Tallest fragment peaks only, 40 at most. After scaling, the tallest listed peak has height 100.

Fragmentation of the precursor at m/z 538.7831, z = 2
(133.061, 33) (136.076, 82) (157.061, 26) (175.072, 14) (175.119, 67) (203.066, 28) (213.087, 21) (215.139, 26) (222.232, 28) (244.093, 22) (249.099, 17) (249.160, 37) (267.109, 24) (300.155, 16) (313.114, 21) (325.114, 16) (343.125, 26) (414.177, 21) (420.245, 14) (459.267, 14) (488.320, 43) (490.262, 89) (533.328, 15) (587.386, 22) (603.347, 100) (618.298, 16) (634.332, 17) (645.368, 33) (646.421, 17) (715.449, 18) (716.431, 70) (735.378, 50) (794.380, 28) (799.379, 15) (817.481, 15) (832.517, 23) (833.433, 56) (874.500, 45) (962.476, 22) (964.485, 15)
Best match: SDGTLISVER, probability 99%
Modifications: none | Calculated monoisotopic mass: 1075.5510 Da | Precursor error: +0.6 ppm | Matched intensity: 36% | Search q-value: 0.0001 | Source protein: glutamine--tRNA ligase (KK1_007857, A0A151U750) | Protein positions: 556-565 | Precursor neutral mass: 1075.552 Da
Ion assignments: a2 (175.07); y1 (175.12); b2 (203.07); b4-H2O (343.13); y4 (490.26); y5 (603.35); y6 (716.43); y7 (817.48); y8 (874.50)

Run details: Organism: Cajanus cajan. Recorded for this sample: material: leaf. Digestion of the proteins employed trypsin. MS used: Q Exactive HF.